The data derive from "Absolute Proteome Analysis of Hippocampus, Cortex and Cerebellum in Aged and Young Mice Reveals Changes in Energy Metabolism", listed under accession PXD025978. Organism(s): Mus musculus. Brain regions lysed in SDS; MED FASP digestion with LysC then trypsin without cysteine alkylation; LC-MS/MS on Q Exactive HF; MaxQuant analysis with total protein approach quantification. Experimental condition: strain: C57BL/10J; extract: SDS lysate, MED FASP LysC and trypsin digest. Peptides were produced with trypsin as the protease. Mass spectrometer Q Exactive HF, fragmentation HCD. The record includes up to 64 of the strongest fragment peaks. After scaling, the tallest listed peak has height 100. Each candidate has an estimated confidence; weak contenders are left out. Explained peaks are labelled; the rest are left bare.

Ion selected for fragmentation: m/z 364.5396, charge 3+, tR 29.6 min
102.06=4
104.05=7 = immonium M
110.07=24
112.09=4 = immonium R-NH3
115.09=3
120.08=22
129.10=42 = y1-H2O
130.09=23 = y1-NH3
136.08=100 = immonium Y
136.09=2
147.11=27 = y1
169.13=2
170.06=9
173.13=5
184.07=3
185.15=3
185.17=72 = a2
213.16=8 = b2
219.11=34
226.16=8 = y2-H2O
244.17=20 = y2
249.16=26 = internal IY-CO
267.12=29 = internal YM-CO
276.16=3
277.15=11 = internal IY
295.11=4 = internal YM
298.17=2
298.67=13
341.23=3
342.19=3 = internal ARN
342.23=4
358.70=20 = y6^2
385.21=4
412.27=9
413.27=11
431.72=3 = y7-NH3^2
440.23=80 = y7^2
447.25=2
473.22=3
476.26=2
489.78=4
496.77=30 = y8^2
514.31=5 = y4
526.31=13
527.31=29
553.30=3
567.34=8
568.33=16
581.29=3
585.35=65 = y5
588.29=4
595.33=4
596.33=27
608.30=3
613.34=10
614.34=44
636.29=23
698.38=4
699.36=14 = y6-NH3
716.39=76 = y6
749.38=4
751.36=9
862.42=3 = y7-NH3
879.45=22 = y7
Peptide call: VIYMARNPK
Estimated confidence: confident
Modified residues: none
Monoisotopic mass: 1090.5957 Da
Precursor error: +1.1 ppm
Intensity explained: 65%
Source protein: Sulfotransferase 4A1 (Sult4a1, P63046)
Location: 128-136
Taxon: Mus musculus
Observed mass: 1090.597 Da